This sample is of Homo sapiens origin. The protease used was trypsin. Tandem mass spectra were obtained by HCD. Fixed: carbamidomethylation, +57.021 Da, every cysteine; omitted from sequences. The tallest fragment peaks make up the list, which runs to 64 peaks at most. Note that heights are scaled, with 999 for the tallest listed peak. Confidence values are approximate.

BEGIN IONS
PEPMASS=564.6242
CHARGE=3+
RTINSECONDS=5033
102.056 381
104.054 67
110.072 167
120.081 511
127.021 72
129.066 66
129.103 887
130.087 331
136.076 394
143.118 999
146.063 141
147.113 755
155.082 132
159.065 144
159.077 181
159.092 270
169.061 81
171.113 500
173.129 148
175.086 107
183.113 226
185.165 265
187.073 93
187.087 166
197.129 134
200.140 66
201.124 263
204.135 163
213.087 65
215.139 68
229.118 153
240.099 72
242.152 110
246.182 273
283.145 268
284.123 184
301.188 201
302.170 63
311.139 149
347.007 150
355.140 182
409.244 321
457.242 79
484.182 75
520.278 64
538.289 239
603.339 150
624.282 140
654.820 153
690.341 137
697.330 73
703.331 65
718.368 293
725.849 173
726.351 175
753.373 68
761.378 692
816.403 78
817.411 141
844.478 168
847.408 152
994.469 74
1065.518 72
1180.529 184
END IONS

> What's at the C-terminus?
That is lysine (K).

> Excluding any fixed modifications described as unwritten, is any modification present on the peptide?
Yes, report deamidation on N11.

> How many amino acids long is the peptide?
16 residues.

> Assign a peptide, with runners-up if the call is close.
AVAAAKDAFEN[Deamidated]GRWGK, probability 99%

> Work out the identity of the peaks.
imm. E (102.056), imm. F (120.081), y(1)-H2O (129.103), y(1)-NH3 (130.087), a(2) (143.118), y(1) (147.113), DA-CO internal (159.077), imm. W (159.092), b(2) (171.113), DA internal (187.073), AK internal (200.140), y(2) (204.135), b(3) (242.152), y(5)²⁺ (302.170), y(5) (603.339), y(11)²⁺ (654.820), y(12)²⁺ (690.341), y(6) (718.368), y(13)²⁺ (725.849), y(13)²⁺ M+1 (726.351), y(14)²⁺ (761.378), y(7) (847.408), y(8) (994.469), y(9) (1065.518), y(10) (1180.529)

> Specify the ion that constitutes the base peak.
At m/z 143.118: a(2), corresponding to the first 2 residues (AV), charge 1+, minus CO.

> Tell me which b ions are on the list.
b2 and b3.

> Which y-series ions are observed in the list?
y1, y2, y5, y6, y7, y8, y9, y10, y11, y12, y13 and y14.

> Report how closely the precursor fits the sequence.
The m/z calculates to 564.6215, so the error is +4.8 ppm.